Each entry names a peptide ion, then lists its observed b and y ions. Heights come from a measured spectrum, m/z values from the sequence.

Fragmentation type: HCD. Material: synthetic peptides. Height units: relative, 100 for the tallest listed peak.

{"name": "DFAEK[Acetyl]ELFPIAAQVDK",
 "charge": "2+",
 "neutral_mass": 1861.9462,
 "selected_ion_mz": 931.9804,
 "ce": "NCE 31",
 "mass_to_charge": [841.48,988.55,1101.63,1230.67,263.10,560.30,631.34,334.14,1400.78,489.27,463.18,633.29,762.33,262.14,361.21,875.41,744.43,1022.48,1529.82,147.11],
 "RelativeIntensity": [100,50,27,27,22,21,21,15,12,11,10,10,10,9,8,6,3,3,3,2],
 "ion": ["y8","y9","y10","y11","b2","y5","y6","b3","y12","y4","b4","b5","b6","y2","y3","b7","y7","b8","y13","y1"]}

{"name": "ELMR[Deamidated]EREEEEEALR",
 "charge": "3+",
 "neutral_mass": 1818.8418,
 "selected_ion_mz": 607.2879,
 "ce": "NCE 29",
 "mass_to_charge": [617.33,746.37,488.28,359.24,875.41,789.36,175.12,1004.45,288.20,243.13,723.84,845.91],
 "RelativeIntensity": [100,80,75,54,44,42,31,25,20,10,8,6],
 "ion": ["y5","y6","y4","y3","y7","y12++","y1","y8","y2","b2","y11++","y13++"]}

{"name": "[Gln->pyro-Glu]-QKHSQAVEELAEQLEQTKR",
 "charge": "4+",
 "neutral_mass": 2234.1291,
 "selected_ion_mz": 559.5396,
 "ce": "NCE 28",
 "mass_to_charge": [551.80,737.38,608.34,672.86,381.70,516.28,368.20,510.74,446.22,663.32,451.76,661.36,567.28,332.16,532.32,762.39,786.92,405.89,175.12,387.73,1020.47,404.26,592.28,602.80,902.51,667.32,731.35,891.43,303.21,331.19,524.95,822.43,1031.55,1102.59,240.13,296.65,464.23,491.92,266.66,377.19,666.01],
 "RelativeIntensity": [100,81,50,46,45,33,31,25,19,19,15,15,14,12,12,11,10,8,7,7,7,6,5,5,5,4,4,4,3,3,3,3,3,3,2,2,2,2,1,1,1],
 "ion": ["y9++","y12++","y10++","y11++","b7++","y8++","y9+++","b9++","b8++","b6","y7++","y5","b10++","b6++","y4","b7","y13++","y10+++","y1","y6++","b9","y3","b5","b11++","y7","b12++","b13++","b8","y2","y5++","y13+++","y14++","y8","y9","b2","b5++","b4","y12+++","y4++","b3","y17+++"]}

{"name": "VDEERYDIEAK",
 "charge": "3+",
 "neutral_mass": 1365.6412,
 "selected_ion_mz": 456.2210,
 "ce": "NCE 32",
 "mass_to_charge": [634.29,218.15,147.11,576.78,512.26,460.28,215.10,347.19,907.38,447.74,575.30,738.37],
 "RelativeIntensity": [100,81,41,37,20,17,15,8,6,5,3,3],
 "ion": ["y10++","y2","y1","y9++","y8++","y4","b2","y3","b7","y7++","y5","y6"]}

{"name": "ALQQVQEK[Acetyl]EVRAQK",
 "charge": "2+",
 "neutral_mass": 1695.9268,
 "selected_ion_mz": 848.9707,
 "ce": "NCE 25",
 "mass_to_charge": [1157.63,756.91,540.31,692.88,502.31,1029.57,1256.70,900.53,441.25,1384.75,775.92,313.19,730.42,275.17,813.45,601.38,1195.63,346.21,797.42,1351.73,1422.77,967.52,1096.56,147.11,1550.83,711.89],
 "RelativeIntensity": [100,64,44,44,42,41,39,33,31,30,25,23,22,18,18,10,10,9,9,9,9,8,7,6,6,5],
 "ion": ["y9","y12++","b5","y11++","y4","y8","y10","y7","b4","y11","b13++","b3","y6","y2","y13++","y5","b10","y3","b7","b11","b12","b8","b9","y1","b13","b12++"]}

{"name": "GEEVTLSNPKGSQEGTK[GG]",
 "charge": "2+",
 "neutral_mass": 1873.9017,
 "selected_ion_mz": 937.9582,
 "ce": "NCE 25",
 "mass_to_charge": [1045.53,1246.60,261.16,316.11,1159.57,419.22,730.87,1460.73,1456.69,1359.69,362.20,516.23,629.31,415.18,820.38,1614.76,780.40,844.93,909.45,1327.65,548.27,187.07,716.35,680.35,830.39,1513.71,1199.59,948.47,763.36,1112.56,676.33,1055.54,807.88,927.44],
 "RelativeIntensity": [100,82,70,41,41,40,38,36,29,28,26,25,23,21,21,21,20,19,18,17,16,13,13,12,12,9,8,6,5,5,4,4,3,2],
 "ion": ["y9","y11","y1","b3","y10","y3","y13++","y13","b14","y12","y2","b5","b6","b4","y7","b16","y14++","y15++","y16++","b13","y4","b2","b7","y12++","b8","b15","b12","y8","y6","b11","y5","b10","b16++","b9"]}

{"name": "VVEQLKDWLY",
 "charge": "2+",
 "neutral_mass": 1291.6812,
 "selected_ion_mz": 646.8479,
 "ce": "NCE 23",
 "mass_to_charge": [182.08,998.53,1111.61,1094.55,199.14,556.31,499.77,295.17,569.33,724.37,965.51,547.78,837.45,328.19,812.45,456.25,1193.62,597.31,697.42,481.24,596.27],
 "RelativeIntensity": [100,95,89,71,47,39,33,28,28,24,22,19,19,14,14,12,5,4,4,3,2],
 "ion": ["y1","b8","b9","y8","b2","b9++","b8++","y2","b5","y5","y7","y8++","y6","b3","b7","b4","y9","y9++","b6","y3","y4"]}

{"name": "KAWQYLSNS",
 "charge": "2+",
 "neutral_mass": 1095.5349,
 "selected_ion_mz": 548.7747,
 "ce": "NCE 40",
 "mass_to_charge": [677.34,514.28,106.05,220.09,386.22,790.42,200.14,307.12,257.64,877.46,420.21],
 "RelativeIntensity": [100,79,65,62,38,33,31,15,12,12,4],
 "ion": ["b5","b4","y1","y2","b3","b6","b2","y3","b4++","b7","y4"]}

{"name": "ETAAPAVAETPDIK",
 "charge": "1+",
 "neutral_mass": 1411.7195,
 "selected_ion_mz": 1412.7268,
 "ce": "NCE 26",
 "mass_to_charge": [1040.56,941.46,573.32,472.28,773.40,640.33,1153.54,702.37,872.47,840.41,711.37,1111.60,1266.62,260.20,1182.64,373.17,541.26,1283.68],
 "RelativeIntensity": [100,93,86,77,64,48,45,41,28,27,25,25,25,13,11,9,8,7],
 "ion": ["y10","b10","y5","y4","y7","b7","b12","y6","y8","b9","b8","y11","b13","y2","y12","b4","b6","y13"]}